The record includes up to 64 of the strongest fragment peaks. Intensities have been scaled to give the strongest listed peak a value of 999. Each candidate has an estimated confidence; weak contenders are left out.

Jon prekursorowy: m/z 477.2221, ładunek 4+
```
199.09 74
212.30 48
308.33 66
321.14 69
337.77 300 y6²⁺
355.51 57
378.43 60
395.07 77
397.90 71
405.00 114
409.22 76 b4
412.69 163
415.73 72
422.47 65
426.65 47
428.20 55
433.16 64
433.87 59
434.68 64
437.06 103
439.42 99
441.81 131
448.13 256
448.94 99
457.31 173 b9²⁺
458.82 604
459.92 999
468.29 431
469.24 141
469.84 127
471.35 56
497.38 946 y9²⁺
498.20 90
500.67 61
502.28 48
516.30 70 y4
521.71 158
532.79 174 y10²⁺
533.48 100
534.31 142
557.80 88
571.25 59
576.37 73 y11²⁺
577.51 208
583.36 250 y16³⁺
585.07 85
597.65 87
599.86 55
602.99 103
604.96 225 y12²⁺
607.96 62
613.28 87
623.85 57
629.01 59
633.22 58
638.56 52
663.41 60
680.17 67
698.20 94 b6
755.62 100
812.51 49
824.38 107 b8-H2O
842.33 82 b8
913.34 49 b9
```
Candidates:
#1 TGIHEC[Carbamidomethyl]GSAGFDASQGRR | 99%
Calculated monoisotopic mass: 1904.8548 Da
Intensity explained: 30%
Observed mass: 1904.859 Da

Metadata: Species sampled: Cutibacterium granulosum DSM 20700. Proteins were cut into peptides with trypsin. Which instrument and fragmentation? Orbitrap Fusion Lumos and CID. Fragments were measured at unit resolution, so match them within 0.5 m/z.